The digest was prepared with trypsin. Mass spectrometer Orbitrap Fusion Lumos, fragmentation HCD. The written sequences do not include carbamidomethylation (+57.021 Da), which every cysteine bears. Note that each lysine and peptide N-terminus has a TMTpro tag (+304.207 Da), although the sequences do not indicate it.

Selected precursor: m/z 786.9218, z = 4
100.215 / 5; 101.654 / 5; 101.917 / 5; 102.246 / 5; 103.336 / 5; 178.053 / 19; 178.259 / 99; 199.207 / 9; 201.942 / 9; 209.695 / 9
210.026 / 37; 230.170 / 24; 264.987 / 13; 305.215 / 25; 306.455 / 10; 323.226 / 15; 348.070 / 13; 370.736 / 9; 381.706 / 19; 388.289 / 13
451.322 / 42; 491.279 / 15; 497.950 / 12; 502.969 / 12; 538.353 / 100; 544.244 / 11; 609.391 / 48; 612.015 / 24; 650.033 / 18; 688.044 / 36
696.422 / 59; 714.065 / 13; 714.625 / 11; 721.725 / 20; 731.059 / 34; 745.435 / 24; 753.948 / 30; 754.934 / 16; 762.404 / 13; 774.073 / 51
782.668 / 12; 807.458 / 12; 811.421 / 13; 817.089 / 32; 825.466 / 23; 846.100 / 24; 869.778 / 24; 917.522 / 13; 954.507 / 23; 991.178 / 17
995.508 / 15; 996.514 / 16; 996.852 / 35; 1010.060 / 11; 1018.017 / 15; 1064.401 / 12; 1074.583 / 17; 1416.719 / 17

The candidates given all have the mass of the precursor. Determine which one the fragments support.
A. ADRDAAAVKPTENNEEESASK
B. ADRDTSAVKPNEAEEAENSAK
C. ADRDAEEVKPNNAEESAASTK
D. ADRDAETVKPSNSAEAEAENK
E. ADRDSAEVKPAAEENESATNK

ADRDAAAVKPTENNEEESASK, candidate A. How many b and y ions match? 21 for A, 7 for B, 7 for C, 4 for D and 4 for E.

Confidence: 0.99
Peak assignments: 305.215 = intact tag, 381.706 = b4^2+, 451.322 = y1, 491.279 = b2, 502.969 = b9^3+, 538.353 = y2, 609.391 = y3, 612.015 = b12^3+, 650.033 = b13^3+, 688.044 = b14^3+, 696.422 = y4, 731.059 = b15^3+, 745.435 = b9-17^2+, 753.948 = b9^2+, 762.404 = b4, 774.073 = b16^3+, 782.668 = precursor-17^4+, 807.458 = y5-18, 817.089 = b17^3+, 825.466 = y5, 846.100 = b18^3+, 869.778 = b19^3+, 917.522 = b12^2+, 954.507 = y6, 1074.583 = b8